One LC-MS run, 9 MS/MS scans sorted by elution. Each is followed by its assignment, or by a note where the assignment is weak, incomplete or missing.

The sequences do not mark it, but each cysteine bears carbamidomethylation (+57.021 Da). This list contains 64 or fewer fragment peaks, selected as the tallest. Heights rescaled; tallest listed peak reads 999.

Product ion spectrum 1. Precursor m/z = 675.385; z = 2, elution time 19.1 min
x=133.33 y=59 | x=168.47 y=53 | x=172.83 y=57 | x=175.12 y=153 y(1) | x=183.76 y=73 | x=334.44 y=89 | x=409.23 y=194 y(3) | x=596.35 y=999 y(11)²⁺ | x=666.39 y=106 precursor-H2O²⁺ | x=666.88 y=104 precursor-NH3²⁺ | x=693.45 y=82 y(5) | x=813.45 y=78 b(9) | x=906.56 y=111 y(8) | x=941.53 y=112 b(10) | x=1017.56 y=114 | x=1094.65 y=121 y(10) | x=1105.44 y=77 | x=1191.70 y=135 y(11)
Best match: SAPSTGGVK[Dimethyl]KPHR, leaning; SAPSTGGVKK[Dimethyl]PHR, doubtful
Positional isomers that this scan does not fully resolve.

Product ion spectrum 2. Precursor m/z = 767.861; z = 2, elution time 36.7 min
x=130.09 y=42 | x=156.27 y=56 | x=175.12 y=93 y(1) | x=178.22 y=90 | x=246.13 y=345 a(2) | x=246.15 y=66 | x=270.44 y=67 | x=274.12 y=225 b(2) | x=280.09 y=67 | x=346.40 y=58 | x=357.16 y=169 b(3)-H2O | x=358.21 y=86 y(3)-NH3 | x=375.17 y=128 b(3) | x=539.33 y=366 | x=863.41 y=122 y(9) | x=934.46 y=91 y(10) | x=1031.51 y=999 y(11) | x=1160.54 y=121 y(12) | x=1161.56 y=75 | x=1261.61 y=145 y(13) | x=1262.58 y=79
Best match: CLTEPASGSDAASIR, fairly confident
Cleavages seen: 6 of 14; Cleavage: one end was not made by the enzyme; Order taken from the database: C1-L2, S7-I14

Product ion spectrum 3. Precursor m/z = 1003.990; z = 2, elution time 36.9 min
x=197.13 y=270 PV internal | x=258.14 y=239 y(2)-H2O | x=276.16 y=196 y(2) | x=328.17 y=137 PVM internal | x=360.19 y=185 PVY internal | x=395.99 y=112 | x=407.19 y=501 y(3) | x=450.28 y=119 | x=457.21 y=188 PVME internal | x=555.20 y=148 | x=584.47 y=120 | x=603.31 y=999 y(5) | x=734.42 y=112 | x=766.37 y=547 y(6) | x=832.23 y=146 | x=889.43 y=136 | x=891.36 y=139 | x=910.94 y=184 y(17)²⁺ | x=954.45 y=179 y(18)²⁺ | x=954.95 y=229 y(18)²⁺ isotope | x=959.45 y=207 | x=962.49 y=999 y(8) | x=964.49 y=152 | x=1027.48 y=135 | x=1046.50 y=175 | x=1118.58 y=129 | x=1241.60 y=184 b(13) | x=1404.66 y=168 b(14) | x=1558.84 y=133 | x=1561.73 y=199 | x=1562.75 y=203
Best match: VSGTTSN[Ammonia-loss]GETKPVYPVMEK, doubtful

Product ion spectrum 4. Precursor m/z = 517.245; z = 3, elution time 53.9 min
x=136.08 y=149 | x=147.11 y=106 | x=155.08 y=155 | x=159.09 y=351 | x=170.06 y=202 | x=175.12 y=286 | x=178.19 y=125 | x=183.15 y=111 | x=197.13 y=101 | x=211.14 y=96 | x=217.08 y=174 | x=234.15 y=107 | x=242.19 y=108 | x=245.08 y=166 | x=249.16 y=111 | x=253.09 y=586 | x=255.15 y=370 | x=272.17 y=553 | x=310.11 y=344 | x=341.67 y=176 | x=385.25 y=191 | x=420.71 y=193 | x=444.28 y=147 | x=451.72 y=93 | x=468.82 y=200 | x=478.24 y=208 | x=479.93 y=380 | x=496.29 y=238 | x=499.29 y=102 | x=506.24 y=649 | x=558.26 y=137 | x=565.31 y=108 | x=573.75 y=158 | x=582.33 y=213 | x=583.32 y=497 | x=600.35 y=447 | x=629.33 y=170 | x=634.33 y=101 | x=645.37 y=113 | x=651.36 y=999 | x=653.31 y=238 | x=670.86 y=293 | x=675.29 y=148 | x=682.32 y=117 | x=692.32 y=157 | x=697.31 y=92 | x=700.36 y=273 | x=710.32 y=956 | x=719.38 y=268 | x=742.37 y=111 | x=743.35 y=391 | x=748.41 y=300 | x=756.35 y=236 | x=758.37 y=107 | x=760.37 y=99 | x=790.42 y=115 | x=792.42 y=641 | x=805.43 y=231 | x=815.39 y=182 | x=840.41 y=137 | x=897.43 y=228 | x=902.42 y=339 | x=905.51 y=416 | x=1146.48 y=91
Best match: no reliable match

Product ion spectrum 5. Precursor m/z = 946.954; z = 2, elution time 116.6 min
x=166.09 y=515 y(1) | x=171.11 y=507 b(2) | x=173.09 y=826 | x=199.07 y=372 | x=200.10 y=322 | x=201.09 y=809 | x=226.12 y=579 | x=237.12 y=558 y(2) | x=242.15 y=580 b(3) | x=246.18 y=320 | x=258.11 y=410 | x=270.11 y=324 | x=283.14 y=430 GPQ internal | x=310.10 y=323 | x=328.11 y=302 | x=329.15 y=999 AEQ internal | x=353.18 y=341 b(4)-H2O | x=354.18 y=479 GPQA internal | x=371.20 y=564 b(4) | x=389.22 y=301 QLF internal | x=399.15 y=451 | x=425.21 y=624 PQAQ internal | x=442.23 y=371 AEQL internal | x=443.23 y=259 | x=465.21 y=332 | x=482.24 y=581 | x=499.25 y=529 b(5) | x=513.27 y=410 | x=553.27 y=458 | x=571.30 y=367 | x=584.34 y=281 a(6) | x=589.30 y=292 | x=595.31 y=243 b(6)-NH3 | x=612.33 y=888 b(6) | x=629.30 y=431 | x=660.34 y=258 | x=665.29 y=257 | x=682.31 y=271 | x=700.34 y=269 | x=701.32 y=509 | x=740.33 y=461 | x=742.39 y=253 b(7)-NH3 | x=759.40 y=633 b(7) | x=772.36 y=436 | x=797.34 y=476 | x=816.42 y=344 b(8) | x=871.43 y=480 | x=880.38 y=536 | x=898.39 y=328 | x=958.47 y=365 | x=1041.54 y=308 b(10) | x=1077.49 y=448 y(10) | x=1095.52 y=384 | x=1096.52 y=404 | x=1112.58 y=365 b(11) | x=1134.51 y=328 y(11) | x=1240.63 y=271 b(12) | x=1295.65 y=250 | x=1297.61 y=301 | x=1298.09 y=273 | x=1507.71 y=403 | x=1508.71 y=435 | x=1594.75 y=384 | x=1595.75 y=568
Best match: AVAEQLFGPQAQAEN[Deamidated]TAF, fairly confident
Cleavages seen: 12 of 17; Order taken from the database: A1-V2, P9-Q10, A13-T16

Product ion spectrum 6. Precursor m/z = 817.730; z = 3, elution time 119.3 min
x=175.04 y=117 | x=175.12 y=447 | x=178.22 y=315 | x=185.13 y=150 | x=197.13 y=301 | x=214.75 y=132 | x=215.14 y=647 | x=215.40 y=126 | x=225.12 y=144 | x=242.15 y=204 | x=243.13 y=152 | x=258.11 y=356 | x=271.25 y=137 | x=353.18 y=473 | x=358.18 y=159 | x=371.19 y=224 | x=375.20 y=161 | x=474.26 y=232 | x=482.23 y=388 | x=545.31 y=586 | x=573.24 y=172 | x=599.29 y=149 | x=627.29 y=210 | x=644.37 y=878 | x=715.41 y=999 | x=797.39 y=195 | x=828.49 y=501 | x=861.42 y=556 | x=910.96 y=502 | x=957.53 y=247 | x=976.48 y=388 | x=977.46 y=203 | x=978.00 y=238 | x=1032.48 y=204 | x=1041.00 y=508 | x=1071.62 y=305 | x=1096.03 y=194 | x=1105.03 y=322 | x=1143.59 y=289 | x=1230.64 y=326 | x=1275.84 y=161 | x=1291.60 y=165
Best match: none found

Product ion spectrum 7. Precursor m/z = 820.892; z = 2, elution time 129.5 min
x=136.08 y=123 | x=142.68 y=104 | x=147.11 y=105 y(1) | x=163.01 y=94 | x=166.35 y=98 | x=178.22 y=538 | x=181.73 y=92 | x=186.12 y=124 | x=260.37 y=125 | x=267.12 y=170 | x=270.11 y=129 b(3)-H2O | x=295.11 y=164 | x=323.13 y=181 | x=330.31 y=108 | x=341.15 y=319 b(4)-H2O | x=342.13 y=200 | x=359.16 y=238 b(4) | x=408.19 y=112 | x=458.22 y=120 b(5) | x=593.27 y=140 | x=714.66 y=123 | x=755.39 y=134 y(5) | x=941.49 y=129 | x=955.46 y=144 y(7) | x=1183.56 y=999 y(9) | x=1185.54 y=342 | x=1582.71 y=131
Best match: EASAVPMAEFQWFK, fairly confident
Cleavages seen: 5 of 13; Cleavage: one end was not made by the enzyme; Order taken from the database: E1-A4, P6-M7, A8-E9, F10-F13

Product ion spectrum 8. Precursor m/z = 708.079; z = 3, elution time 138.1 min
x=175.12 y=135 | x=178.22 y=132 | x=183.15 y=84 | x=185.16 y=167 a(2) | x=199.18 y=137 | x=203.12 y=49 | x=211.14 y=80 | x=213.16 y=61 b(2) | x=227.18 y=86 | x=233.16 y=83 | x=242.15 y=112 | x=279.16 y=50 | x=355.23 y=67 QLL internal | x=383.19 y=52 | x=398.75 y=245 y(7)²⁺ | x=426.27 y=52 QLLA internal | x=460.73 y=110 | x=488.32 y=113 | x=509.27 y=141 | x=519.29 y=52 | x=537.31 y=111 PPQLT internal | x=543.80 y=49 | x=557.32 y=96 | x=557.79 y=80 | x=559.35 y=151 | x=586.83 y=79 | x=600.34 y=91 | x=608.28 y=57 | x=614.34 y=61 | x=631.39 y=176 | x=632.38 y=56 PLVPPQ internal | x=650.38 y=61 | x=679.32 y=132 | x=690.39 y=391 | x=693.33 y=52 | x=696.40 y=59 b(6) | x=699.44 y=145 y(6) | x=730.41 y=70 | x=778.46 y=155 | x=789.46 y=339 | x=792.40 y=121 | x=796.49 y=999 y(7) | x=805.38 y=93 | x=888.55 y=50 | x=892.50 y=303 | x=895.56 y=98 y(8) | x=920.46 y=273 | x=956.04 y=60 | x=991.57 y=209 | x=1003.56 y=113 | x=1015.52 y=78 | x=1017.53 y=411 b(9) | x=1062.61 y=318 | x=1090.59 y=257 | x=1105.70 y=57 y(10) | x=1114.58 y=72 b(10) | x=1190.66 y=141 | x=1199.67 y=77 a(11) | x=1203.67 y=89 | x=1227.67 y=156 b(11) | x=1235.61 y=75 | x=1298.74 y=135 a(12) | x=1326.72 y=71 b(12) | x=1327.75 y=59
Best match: LVNQQLLADPLVPPQLTIK with a sodium ion in place of a proton (+21.982 Da) (unlocalised), tentative

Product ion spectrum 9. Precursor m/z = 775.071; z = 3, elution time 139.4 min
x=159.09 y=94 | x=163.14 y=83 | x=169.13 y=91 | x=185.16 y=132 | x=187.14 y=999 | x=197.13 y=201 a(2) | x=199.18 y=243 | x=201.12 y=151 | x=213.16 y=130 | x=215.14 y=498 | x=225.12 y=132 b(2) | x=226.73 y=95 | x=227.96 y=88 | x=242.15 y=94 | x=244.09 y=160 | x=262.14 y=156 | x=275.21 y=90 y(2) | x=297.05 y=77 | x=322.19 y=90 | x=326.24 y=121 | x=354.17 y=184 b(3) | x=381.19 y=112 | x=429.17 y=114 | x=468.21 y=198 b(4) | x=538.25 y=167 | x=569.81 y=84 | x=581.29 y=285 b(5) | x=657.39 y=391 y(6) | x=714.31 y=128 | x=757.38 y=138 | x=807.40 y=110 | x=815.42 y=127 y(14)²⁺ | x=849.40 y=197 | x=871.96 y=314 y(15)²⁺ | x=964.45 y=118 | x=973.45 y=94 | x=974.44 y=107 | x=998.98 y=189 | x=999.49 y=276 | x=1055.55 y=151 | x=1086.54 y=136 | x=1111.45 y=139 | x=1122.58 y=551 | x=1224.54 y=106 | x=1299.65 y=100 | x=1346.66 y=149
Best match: [Glu->pyro-Glu]-ELENIIQETEKELDPDGLKK, tentative

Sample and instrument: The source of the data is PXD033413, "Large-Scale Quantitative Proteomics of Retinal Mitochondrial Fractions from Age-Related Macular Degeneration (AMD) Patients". The analysed material came from Homo sapiens. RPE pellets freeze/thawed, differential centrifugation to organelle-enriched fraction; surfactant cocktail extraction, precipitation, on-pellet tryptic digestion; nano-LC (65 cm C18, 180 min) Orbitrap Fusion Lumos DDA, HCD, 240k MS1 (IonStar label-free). The sample: material: retinal pigment epithelium, organelle-enriched fraction; clinical group: early AMD (Minnesota Grading System stage 2). Digestion enzyme: trypsin. Instrument of acquisition: Orbitrap Fusion Lumos.